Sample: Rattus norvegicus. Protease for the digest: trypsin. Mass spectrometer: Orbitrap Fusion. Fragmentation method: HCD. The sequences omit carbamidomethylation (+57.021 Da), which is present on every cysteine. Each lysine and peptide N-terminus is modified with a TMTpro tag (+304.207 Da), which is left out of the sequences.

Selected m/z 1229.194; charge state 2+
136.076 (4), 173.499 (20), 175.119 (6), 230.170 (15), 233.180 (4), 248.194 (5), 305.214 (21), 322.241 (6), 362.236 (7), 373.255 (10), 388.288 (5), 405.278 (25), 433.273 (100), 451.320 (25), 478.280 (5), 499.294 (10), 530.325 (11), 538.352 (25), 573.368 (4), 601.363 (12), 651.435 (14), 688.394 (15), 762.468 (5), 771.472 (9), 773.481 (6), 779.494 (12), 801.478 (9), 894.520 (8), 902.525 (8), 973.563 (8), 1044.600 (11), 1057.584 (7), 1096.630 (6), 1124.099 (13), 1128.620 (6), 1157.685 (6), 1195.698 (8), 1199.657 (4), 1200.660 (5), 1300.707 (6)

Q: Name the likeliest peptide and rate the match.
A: QPASLTAALTAAYDQLSK - almost certain, 99%

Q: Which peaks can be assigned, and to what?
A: 136.076 (imm(Y)), 305.214 (whole tag), 405.278 (a1), 433.273 (b1), 451.320 (y1), 530.325 (b2), 538.352 (y2), 573.368 (a3), 601.363 (b3), 651.435 (y3), 688.394 (b4), 762.468 (y4-NH3), 773.481 (a5), 779.494 (y4), 801.478 (b5), 894.520 (y5), 902.525 (b6), 973.563 (b7), 1044.600 (b8), 1057.584 (y6), 1128.620 (y7), 1157.685 (b9), 1199.657 (y8), 1200.660 (y8 isotope), 1300.707 (y9)

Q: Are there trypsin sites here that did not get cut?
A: None.

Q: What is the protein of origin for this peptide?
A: Microtubule-associated protein (Map4, A0A8I5ZRQ1), residues 7 to 24.